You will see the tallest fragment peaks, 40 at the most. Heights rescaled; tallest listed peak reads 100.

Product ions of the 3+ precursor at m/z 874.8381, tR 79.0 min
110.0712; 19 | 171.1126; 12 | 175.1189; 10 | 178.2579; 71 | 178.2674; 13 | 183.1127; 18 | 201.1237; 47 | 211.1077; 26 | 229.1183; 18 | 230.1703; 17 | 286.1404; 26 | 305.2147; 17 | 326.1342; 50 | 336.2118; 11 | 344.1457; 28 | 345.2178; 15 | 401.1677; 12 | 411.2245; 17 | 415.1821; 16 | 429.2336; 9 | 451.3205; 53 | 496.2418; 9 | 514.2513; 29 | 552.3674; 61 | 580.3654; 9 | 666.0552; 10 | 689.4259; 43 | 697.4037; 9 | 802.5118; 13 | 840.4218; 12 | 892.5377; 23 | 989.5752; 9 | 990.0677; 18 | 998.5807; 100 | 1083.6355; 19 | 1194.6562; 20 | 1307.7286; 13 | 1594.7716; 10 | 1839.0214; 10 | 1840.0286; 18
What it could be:
1. EVDIGIPDATGRLEILQIHTK[TMTpro]	90%
Modified residues: a TMTpro tag on K21
Precursor error: +8.1 ppm
Cleavages seen: 10 of 20
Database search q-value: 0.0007
Protein match: Transitional endoplasmic reticulum ATPase (Vcp, Q01853)
Position in protein: 366-386
Taxon: Mus musculus
Observed mass: 2621.492 Da
Annotated peaks: 110.0712 is immonium H; 171.1126 is IG internal; 201.1237 is a2; 211.1077 is b2-18; 229.1183 is b2; 286.1404 is DIG internal; 305.2147 is whole tag; 326.1342 is b3-18; 336.2118 is y3-18^2; 344.1457 is b3; 345.2178 is y3^2; 451.3205 is y1; 496.2418 is b5-18; 514.2513 is b5; 552.3674 is y2; 689.4259 is y3; 802.5118 is y4; 892.5377 is y13^2; 989.5752 is y15-18^2; 990.0677 is y15-17^2; 998.5807 is y15^2; 1083.6355 is y17^2

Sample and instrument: The biological source of the sample is Mus musculus. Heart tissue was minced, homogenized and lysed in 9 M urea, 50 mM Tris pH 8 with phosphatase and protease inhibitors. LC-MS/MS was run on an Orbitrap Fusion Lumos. The proteins were cleaved with trypsin. The fragmentation method was HCD, and the measurements were made on Orbitrap Fusion Lumos.